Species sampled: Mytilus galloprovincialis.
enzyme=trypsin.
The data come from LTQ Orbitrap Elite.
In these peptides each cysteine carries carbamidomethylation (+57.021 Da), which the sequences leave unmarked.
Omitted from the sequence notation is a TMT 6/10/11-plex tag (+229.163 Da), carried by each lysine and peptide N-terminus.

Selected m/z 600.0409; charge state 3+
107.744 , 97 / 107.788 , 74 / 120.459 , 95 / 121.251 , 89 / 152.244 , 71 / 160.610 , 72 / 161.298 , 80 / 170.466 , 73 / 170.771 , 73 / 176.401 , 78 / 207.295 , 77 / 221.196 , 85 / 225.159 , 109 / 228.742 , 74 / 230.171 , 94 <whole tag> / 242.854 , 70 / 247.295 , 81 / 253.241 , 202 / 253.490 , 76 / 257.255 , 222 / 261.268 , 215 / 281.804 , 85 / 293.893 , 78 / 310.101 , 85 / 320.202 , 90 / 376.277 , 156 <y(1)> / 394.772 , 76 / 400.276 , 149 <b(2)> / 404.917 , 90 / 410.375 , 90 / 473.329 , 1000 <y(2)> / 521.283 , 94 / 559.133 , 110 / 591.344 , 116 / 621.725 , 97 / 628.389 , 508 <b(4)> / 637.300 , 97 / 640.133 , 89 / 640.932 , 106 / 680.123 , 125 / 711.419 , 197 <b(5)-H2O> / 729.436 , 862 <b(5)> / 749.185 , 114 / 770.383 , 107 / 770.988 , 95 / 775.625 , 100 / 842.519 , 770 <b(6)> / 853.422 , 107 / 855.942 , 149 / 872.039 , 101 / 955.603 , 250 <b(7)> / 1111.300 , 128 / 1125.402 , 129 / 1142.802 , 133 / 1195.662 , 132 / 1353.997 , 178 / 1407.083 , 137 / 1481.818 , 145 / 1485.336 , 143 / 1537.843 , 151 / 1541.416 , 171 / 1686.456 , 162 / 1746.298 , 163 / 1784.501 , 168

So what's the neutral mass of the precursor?
1797.101 Da, the result of (m/z minus 1.00728) times 3.

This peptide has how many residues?
Peptide length = 12 residues.

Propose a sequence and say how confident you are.
1. GILDTILEIQPK - very high, 99%

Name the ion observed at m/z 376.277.
What appears at m/z 376.277 is y(1), namely the last residue (K), charge 1+.

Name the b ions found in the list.
b2, b4, b5, b6 and b7.

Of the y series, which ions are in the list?
y1 and y2.

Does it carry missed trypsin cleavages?
The peptide contains none.